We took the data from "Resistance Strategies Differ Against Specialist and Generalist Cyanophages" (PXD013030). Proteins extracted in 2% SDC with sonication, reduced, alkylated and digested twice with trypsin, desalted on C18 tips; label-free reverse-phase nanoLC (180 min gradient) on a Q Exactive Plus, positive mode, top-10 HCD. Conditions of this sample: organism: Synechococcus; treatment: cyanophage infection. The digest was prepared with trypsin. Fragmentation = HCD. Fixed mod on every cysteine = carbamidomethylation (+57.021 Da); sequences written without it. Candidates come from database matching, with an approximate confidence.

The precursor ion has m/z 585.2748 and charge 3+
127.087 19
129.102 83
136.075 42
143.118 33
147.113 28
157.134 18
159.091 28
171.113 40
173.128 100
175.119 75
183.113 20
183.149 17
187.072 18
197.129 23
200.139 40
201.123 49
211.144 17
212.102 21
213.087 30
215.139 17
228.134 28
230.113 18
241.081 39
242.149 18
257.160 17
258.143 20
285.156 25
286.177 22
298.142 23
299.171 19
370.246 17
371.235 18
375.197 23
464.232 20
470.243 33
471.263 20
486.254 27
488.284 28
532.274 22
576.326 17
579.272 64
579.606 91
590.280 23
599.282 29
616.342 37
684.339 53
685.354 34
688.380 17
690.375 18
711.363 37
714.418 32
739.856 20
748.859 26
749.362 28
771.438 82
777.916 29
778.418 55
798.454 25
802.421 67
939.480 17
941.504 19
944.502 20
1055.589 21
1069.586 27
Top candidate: QEEGLEEHWQIAER
Conf.: 0.99
Other contenders: none
Mods: none
Formula: C75H112N22O27
Monoisotopic mass: 1752.8067 Da
Share of listed intensity explained: 34%
Backbone bonds with an ion: 9 of 13
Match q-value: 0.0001
Order not fixed by the main ion series: Q1-E2, G4-L5, A12-E13
Fragment annotation:
* 175.119 = y1
* 375.197 = y3
* 488.284 = y4
* 616.342 = y5
* 802.421 = y6
* 939.480 = y7
* 470.243 = y7++
* 599.282 = y9++
* 684.339 = y11++
* 748.859 = y12++
* 590.280 = y9-H2O++
* 739.856 = y12-H2O++
* 241.081 = b2-NH3
* 230.113 = a2
* 579.272 = prec-H2O+++
* 579.606 = prec-NH3+++
* 159.091 = imm. W
* 749.362 = y12++ isotope